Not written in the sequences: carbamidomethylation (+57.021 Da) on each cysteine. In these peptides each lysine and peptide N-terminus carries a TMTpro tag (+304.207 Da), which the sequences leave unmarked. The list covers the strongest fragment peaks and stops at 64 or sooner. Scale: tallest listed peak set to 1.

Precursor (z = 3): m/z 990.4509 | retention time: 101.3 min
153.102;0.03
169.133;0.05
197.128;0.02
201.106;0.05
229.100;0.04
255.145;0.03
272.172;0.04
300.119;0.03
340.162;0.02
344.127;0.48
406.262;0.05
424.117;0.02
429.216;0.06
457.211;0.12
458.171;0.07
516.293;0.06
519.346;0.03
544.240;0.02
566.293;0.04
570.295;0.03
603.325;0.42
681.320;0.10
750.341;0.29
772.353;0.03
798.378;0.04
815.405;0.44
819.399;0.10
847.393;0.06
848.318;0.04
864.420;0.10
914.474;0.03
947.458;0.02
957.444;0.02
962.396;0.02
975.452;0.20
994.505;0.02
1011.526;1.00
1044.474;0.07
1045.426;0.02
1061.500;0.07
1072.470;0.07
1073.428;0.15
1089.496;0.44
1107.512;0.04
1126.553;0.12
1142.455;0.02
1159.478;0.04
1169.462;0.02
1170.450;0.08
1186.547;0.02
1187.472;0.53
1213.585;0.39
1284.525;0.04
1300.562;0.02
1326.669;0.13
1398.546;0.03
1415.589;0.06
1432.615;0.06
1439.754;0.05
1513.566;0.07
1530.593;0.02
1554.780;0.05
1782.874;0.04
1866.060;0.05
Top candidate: TCDS(ph)PQNPMDLISDPVPDSPFPR (prob. 99%)
Chemical formula: C118[13C]7H195N30[15N]2O45PS2
Monoisotopic mass: 2968.3309 Da
Mass error: +0.0 ppm
Cleavages seen: 18 of 22
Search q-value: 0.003
Protein: Ubiquitin carboxyl-terminal hydrolase 10 (Usp10, Q3KR59)
Organism: Rattus norvegicus
Measured neutral mass: 2968.331 Da
Marked peaks: 272.172 = y2 +PR; 516.293 = y4 +PF; 603.325 = y5 +S; 815.405 = y7 +PD; 914.474 = y8 +V; 1011.526 = y9 +P; 1126.553 = y10 +D; 1213.585 = y11 +S; 1326.669 = y12 +I; 1439.754 = y13 +L; 1554.780 = y14 +D; 1782.874 = y16 +PM; 406.262 = b1 +T; 566.293 = b2 +C; 681.320 = b3 +D; 848.318 = b4 +S(ph); 1073.428 = b6 +PQ; 1187.472 = b7 +N; 1284.525 = b8 +P; 1530.593 = b10 +MD; 255.145 = y2-NH3; 798.378 = y7-NH3; 994.505 = y9-NH3; 750.341 = b4-H3PO4; 847.393 = b5-H3PO4; 975.452 = b6-H3PO4; 1089.496 = b7-H3PO4; 1169.462 = b7-H2O; 1170.450 = b7-NH3; 1186.547 = b8-H3PO4; 1398.546 = b9-NH3; 1432.615 = b10-H3PO4; 1513.566 = b10-NH3; 1159.478 = a7; 169.133 = internal-PV-CO; 197.128 = internal-PV; 201.106 = internal-PM-CO; 229.100 = internal-PM; 300.119 = internal-SDP; 340.162 = internal-PQN; 344.127 = internal-PMD; 429.216 = internal-SPFP; 457.211 = internal-PMDL; 458.171 = internal-NPMD; 544.240 = internal-PDSPF; 570.295 = internal-PMDLI

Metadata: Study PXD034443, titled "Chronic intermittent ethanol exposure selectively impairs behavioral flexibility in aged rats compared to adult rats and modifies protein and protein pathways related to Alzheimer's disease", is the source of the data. Biological source: Rattus norvegicus. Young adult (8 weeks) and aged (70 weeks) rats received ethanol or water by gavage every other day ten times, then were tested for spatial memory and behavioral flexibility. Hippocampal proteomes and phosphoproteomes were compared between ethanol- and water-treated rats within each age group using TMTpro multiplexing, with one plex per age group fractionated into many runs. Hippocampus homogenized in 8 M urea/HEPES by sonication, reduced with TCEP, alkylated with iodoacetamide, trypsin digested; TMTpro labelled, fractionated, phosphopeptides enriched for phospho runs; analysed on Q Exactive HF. Peptides were generated by digestion with trypsin. These spectra were measured on Q Exactive HF.